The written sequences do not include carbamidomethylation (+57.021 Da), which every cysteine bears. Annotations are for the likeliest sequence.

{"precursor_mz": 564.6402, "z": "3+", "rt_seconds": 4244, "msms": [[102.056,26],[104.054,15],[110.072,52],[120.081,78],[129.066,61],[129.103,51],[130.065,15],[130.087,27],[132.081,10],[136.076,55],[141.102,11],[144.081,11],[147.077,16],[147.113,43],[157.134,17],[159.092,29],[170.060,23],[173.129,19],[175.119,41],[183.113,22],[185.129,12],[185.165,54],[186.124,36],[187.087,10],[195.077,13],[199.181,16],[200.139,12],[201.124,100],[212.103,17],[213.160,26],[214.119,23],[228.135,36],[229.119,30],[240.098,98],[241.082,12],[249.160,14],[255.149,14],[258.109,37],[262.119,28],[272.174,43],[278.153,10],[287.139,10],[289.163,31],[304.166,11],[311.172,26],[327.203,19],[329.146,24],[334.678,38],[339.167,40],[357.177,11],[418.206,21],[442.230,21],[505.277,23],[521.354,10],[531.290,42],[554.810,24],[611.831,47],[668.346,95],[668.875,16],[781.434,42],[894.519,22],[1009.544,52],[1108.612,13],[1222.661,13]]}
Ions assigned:
175.119  y1 +R
289.163  y2 +N
418.206  y3 +E
531.290  y4 +I
668.346  y5 +H
334.678  y5^2
781.434  y6 +I
894.519  y7 +L
1009.544  y8 +D
505.277  y8^2
1108.612  y9 +V
554.810  y9^2
1222.661  y10 +N
611.831  y10^2
258.109  b2 +Q(deam)Q
357.177  b3 +V
240.098  b2-H2O
241.082  b2-NH3
339.167  b3-H2O
102.056  a1
185.165  internal VI-CO
186.124  internal NV-CO
200.139  internal QV-CO
201.124  internal DL-CO
213.160  internal VI
214.119  internal NV
228.135  internal QV
229.119  internal DL
327.203  internal VIN
329.146  internal NVD
442.230  internal INVD
110.072  imm. H
Possible identities:
1) Q(deam)QVINVDLIHIENR (0.55)
2) QQ(deam)VINVDLIHIENR (0.40)
Species: Homo sapiens
Observed mass: 1690.899 Da

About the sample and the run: Derived from Homo sapiens. Experimental condition: material: bladder tissue; method: LC-MS/MS, Q Exactive HF. Fragmentation used: HCD.